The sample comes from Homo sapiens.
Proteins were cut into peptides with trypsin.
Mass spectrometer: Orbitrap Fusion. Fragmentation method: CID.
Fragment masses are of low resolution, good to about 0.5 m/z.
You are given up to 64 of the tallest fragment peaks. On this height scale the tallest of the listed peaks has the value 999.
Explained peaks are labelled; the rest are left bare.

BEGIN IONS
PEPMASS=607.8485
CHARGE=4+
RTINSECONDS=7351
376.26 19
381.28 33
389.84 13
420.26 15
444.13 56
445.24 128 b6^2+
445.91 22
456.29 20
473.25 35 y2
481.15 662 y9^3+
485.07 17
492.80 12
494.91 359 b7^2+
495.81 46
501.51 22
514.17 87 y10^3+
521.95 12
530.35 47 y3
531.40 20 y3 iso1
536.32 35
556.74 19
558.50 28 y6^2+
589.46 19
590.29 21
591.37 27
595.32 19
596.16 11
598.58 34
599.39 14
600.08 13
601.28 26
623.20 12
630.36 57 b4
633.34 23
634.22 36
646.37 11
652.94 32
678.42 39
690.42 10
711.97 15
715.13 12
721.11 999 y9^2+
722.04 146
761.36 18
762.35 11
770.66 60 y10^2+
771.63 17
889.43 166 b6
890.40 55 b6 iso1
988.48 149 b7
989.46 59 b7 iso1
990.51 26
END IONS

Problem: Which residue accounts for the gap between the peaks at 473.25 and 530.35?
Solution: The gap equals 57.10 and corresponds to glycine (G), which has a residue mass of 57.02.

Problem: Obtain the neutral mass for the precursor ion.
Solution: 2427.365 Da, i.e. (m/z − 1.00728) × 4.

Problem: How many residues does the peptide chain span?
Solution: Its length is 16 residues.

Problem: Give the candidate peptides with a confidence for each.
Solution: [TMT6plex]-VEGDMQVPDLDIK[TMT6plex]GPK[TMT6plex]
Estimated confidence: almost certain